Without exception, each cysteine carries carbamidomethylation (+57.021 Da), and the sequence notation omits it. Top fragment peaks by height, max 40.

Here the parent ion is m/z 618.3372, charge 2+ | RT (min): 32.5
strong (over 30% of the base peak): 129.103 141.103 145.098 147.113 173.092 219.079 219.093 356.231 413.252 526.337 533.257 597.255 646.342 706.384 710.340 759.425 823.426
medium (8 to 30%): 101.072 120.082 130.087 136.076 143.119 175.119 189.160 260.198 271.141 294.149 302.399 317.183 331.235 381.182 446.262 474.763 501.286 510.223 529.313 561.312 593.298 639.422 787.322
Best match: LGK(+114.04)LLSESM(+15.99)K [almost certain]
Modified residues: a diglycine remnant of ubiquitin on K3 and oxidation on M9
Precursor mass error: +0.6 ppm
Intensity explained: 55%
Source protein: WD repeat-containing protein 35 (WDR35, Q9P2L0)
Location: 734-743
Neutral mass: 1234.660 Da
Order not fixed by the main ion series: L1-K3
Interpreted peaks: 413.252 (b3), 147.113 (y1), 129.103 (y1-18), 710.340 (y6), 823.426 (y7), 597.255 (y5), 759.425 (y7-64), 646.342 (y6-64), 533.257 (y5-64), 526.337 (b4), 381.182 (y3), 317.183 (y3-64), 130.087 (y1-17), 639.422 (b5), 143.119 (a2), 294.149 (y2), 510.223 (y4)

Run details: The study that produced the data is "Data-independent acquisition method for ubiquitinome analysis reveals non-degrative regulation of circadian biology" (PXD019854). Organism: Homo sapiens. Experimental condition: strain: U2OS; material: cells; treatment: MG132 (proteasome inhibitor); dose: 10 µM; time: 4 h; medium: DMEM with 10% fetal bovine serum; extract: diGly (K-ε-GG) antibody enrichment; fraction: pool P1. Protease used: trypsin. Mass spectrometer: Q Exactive. Fragmentation method: HCD.